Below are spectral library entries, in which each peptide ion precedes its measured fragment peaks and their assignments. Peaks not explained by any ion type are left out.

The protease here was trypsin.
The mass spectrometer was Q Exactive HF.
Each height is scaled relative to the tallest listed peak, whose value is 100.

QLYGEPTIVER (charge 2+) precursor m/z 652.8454
101.071 (7) a1
102.055 (4) E immonium
136.075 (82) Y immonium
175.118 (24) y1
187.070 (9) GE internal
199.107 (5) PT internal
214.154 (46) a2
221.091 (7) YG internal
224.138 (28) b2-H2O
242.149 (15) b2
304.160 (5) y2
350.133 (14) YGE internal
357.709 (11) y6^2+
387.203 (6) b3-H2O
388.186 (16) b3-NH3
403.230 (8) y3
405.215 (8) b3
445.208 (7) b4-NH3
516.312 (4) y4
573.263 (6) b5-H2O
617.363 (6) y5
643.845 (26) prec-H2O^2+
697.392 (5) y6-NH3
714.412 (100) y6
843.457 (7) y7
900.476 (46) y8
1063.538 (74) y9
Assignment confidence: 99%

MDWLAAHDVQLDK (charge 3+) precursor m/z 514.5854
104.053 (100) M immonium
110.071 (40) H immonium
129.102 (59) y1-H2O
130.086 (30) y1-NH3
147.112 (57) y1
159.091 (77) W immonium
219.079 (25) a2
247.074 (23) b2
262.139 (38) y2
375.220 (14) y3
415.195 (21) DWL internal
427.722 (35) y7^2+
463.238 (18) y8^2+
498.758 (28) y9^2+
503.280 (15) y4
555.298 (30) y10^2+
602.349 (18) y5
717.374 (42) y6
854.432 (27) y7
925.468 (33) y8
996.507 (48) y9
Assignment confidence: 99%

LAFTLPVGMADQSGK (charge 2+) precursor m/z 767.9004
120.080 (27) F immonium
157.133 (9) a2
169.133 (19) PV-CO internal
185.127 (15) b2
187.143 (4) TL-CO internal
197.128 (14) PV internal
215.138 (4) TL internal
221.128 (5) FT-CO internal
231.112 (12) FT-H2O internal
249.122 (8) FT internal
291.165 (5) y3
302.148 (15) AFT-H2O internal
310.211 (9) LPV internal
320.161 (10) AFT internal
332.194 (7) b3
402.197 (4) y4-NH3
415.232 (29) b4-H2O
419.225 (9) y4
433.243 (14) b4
495.238 (8) y10^2+
528.313 (5) b5-H2O
534.249 (8) y5
571.250 (8) PVGMAD internal
605.287 (8) y6
736.328 (5) y7
793.349 (24) y8
892.412 (7) y9
971.454 (7) y10-H2O
972.444 (4) y10-NH3
989.467 (100) y10
1102.550 (8) y11
1203.585 (6) y12
Assignment confidence: 99%

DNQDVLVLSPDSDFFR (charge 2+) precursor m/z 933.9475
101.071 (16) Q immonium
120.080 (14) F immonium
175.118 (26) y1
230.077 (12) b2
244.092 (32) QD internal
343.161 (13) QDV internal
358.135 (23) b3
415.142 (15) PDSD internal
455.150 (12) b4-H2O
456.135 (22) b4-NH3
469.254 (46) y3
473.159 (52) b4
555.205 (15) b5-NH3
572.231 (15) b5
671.318 (51) y5
685.312 (18) b6
883.391 (65) y7
970.425 (100) y8
1083.505 (99) y9
1182.572 (55) y10
1295.659 (57) y11
Assignment confidence: 99%

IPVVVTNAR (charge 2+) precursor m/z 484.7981
169.133 (58) PV-CO internal
171.148 (4) VV-CO internal
175.119 (10) y1
183.149 (11) a2
197.128 (45) PV internal
199.143 (4) VV internal
211.143 (17) b2
296.196 (16) PVV internal
310.211 (4) b3
343.174 (2) y3-NH3
360.198 (2) y3
395.262 (3) PVVV internal
428.256 (15) y8^2+
444.216 (2) y4-NH3
461.246 (21) y4
560.314 (48) y5
659.382 (100) y6
758.452 (50) y7
855.500 (20) y8
Assignment confidence: 99%

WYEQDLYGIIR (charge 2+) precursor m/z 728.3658
101.071 (15) Q immonium
136.075 (75) Y immonium
159.091 (74) W immonium
175.118 (41) y1
288.203 (15) y2
322.154 (81) a2
350.149 (17) b2
458.307 (46) y4
621.372 (41) y5
734.454 (50) y6
849.478 (50) y7
960.519 (14) y8-NH3
977.540 (55) y8
1088.563 (23) y9-H2O
1106.580 (100) y9
1269.649 (41) y10
Assignment confidence: 99%